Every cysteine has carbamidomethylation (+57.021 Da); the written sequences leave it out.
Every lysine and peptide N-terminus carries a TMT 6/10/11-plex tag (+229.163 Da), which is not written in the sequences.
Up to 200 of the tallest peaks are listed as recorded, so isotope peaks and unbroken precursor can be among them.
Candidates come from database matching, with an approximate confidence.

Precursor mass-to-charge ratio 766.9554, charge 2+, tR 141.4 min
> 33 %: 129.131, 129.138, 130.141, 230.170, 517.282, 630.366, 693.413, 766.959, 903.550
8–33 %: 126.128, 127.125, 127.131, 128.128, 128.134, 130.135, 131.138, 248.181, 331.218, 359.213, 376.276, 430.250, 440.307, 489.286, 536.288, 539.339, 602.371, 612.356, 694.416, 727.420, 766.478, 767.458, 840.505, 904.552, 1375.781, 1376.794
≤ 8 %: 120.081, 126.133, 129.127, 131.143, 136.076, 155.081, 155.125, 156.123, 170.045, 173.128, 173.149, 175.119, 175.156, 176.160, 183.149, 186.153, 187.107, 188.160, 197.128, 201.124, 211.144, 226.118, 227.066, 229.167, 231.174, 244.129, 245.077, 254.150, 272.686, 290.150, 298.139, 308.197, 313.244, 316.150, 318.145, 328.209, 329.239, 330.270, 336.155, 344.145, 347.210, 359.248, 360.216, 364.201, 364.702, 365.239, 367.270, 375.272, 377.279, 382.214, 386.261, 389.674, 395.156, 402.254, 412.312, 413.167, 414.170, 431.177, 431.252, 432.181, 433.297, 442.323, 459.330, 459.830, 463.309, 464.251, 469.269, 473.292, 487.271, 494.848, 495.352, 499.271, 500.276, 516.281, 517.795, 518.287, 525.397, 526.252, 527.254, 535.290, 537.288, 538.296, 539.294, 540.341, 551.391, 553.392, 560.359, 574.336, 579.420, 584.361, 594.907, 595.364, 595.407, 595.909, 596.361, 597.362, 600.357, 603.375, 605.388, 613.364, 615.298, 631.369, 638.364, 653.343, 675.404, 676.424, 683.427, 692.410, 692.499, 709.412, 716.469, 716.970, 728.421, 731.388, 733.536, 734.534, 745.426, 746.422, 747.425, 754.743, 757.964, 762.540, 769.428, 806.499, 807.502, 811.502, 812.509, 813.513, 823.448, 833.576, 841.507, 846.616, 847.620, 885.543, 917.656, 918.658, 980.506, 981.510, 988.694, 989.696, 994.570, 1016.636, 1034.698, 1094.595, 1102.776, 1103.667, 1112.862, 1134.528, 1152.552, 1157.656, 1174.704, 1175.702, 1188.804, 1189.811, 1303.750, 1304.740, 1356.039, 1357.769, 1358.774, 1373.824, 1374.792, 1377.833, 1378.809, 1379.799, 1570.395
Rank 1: EASLPLPGYK
Match confidence: 99%
PTMs: only the fixed ones | Elemental formula: C66[13C]8H119N13[15N]2O19 | Precursor mass error: -3.5 ppm | Bonds covered: 9 of 9 | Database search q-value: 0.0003 | Protein's organism: Homo sapiens
Peak labels: 126.128 is reporter ion, 126.133 is reporter ion, 127.125 is reporter ion, 127.131 is reporter ion, 128.128 is reporter ion, 128.134 is reporter ion, 129.127 is reporter ion, 129.131 is reporter ion, 129.138 is reporter ion, 130.135 is reporter ion, 130.141 is reporter ion, 131.138 is reporter ion, 131.143 is reporter ion, 136.076 is immonium Y, 155.081 is int(PG), 173.128 is int(SL-CO), 183.149 is int(LP-CO), 201.124 is int(SL), 211.144 is int(LP), 230.170 is tag ion, 231.174 is tag ion isotope, 308.197 is int(PLP), 318.145 is int(PGY), 331.218 is a1, 359.213 is b1, 359.248 is y1-NH3, 360.216 is b1 isotope, 376.276 is y1, 377.279 is y1 isotope, 402.254 is a2, 430.250 is b2, 431.252 is b2 isotope, 489.286 is a3, 499.271 is b3-H2O, 500.276 is b3-H2O isotope, 517.282 is b3, 518.287 is b3 isotope, 539.339 is y2, 540.341 is y2 isotope, 596.361 is y3, 597.362 is y3 isotope, 602.371 is a4, 603.375 is a4 isotope, 612.356 is b4-H2O, 613.364 is b4-H2O isotope, 630.366 is b4, 631.369 is b4 isotope, 675.404 is y4-H2O, 693.413 is y4, 694.416 is y4 isotope, 709.412 is b5-H2O, 727.420 is b5, 728.421 is b5 isotope, 766.959 is p 2+, 767.458 is p 2+ isotope, 806.499 is y5, 807.502 is y5 isotope, 812.509 is a6, 813.513 is a6 isotope, 840.505 is b6, 841.507 is b6 isotope, 903.550 is y6, 904.552 is y6 isotope, 994.570 is b8, 1016.636 is y7, 1103.667 is y8, 1174.704 is y9, 1175.702 is y9 isotope

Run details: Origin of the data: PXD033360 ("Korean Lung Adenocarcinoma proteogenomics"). Taxonomy: Homo sapiens. Experimental condition: material: lung tissue; clinical group: never-smoker lung adenocarcinoma without EGFR or ALK alteration; extract: tryptic peptides, high-pH reversed-phase fraction, global proteome; fraction: 5. Digestion of the proteins employed trypsin. These are HCD spectra acquired on Q Exactive.